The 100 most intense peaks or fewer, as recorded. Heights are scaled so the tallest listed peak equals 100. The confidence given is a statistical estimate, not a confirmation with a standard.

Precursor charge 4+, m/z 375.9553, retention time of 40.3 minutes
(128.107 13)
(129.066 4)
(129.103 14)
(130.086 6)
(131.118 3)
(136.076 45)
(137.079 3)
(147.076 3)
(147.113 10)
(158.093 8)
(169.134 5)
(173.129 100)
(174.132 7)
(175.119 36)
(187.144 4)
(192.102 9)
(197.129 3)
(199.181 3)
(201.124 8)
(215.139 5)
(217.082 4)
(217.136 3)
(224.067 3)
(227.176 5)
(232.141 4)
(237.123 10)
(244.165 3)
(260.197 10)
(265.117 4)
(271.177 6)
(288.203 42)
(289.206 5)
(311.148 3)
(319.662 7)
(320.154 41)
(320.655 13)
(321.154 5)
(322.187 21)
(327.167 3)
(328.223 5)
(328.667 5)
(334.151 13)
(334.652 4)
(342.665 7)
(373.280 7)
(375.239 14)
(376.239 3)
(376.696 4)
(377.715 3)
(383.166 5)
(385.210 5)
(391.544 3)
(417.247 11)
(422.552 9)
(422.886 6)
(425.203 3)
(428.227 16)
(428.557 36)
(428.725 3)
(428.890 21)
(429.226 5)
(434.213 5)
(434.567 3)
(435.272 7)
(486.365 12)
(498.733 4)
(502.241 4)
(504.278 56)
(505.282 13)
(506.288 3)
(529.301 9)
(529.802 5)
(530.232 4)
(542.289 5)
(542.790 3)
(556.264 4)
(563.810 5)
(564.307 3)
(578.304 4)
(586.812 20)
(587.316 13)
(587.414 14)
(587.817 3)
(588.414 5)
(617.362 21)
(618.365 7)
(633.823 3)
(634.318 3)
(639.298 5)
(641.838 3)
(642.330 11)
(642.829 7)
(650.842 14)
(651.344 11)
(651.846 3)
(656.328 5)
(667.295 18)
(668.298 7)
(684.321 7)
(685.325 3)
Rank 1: SIQDRFHLSEIR 0.99
Modifications: none
Elemental formula: C65H105N21O20
Calculated monoisotopic mass: 1499.7845 Da
Precursor error: +5.1 ppm
Backbone bonds with an ion: 9 of 11
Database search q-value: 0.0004
From protein: Gamma-crystallin C (CRYGC, P07315)
Taxon: Homo sapiens
Cleavage: one end was not made by the enzyme
Residues whose order the peaks leave open: S1-I2, R5-F6
Explained peaks: 158.09 y1-NH3 | 173.13 a2 | 174.13 a2 M+1 | 175.12 y1 | 201.12 b2 | 217.08 int SE | 271.18 y2-NH3 | 288.20 y2 | 289.21 y2 M+1 | 377.72 y6^2 | 391.54 y9^3 | 417.25 y3 | 434.21 b7-NH3^2 | 504.28 y4 | 505.28 y4 M+1 | 506.29 y4 M+2 | 529.30 y8^2 | 529.80 y8^2 M+1 | 556.26 int DRFH | 578.30 y9-NH3^2 | 586.81 y9^2 | 587.32 y9^2 M+1 | 587.82 y9^2 M+2 | 617.36 y5 | 618.37 y5 M+1 | 641.84 y10-H2O^2 | 642.33 y10-NH3^2 | 642.83 y10-NH3^2 M+1 | 650.84 y10^2 | 651.34 y10^2 M+1 | 651.85 y10^2 M+2

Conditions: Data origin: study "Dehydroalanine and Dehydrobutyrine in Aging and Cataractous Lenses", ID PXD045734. Source species: Homo sapiens. The study quantifies dehydroalanine and dehydrobutyrine modifications on human lens proteins as a function of donor age and age-related nuclear cataract. Lenses from donors of different age groups, with or without cataract, were dissected into regions and fractionated by solubility before label-free proteomics. Experimental condition: material: lens fiber cells; extract: urea-insoluble fraction; lens region: inner nucleus. The digesting enzyme was trypsin. The peptide ions were fragmented by HCD; the mass spectrometer was Q Exactive.